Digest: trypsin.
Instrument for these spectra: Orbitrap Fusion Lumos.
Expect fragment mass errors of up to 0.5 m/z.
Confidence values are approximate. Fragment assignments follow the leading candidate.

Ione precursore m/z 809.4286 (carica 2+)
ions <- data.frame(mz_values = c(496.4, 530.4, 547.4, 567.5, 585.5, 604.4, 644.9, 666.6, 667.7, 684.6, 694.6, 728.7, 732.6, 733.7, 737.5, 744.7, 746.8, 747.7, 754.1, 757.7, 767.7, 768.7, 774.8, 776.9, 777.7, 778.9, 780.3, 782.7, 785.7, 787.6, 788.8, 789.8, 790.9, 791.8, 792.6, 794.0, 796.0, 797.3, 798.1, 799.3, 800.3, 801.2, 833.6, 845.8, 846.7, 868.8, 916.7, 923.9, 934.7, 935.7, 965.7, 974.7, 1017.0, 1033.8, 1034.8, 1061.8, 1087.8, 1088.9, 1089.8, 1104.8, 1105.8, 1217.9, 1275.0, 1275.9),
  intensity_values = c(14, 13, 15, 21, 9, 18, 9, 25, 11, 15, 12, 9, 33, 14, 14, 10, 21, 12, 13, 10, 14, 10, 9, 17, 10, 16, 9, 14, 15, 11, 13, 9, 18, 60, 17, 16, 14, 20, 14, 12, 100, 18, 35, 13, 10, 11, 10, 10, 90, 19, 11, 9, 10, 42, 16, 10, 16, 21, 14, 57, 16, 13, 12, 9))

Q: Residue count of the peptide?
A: 15 amino acid residues.

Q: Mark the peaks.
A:
y5: 604.4
y6 +Q: 732.6
y7 +T: 833.6
y8 +T: 934.7
y9 +V: 1033.8
y10 +A: 1104.8
y11 +L: 1217.9
b6: 585.5
b7 +V: 684.6
b8 +T: 785.7
b5-H2O: 496.4
b6-H2O: 567.5
b7-H2O: 666.6
b8-H2O: 767.7
b9-H2O: 868.8
precursor-H2O²⁺: 800.3
b7-H2O isotope: 667.7
y6 isotope: 733.7
y8 isotope: 935.7
y9 isotope: 1034.8
y10 isotope: 1105.8

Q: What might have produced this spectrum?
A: EGTLLAVTTQDNSIR
How sure: 0.99

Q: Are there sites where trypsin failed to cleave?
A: None present.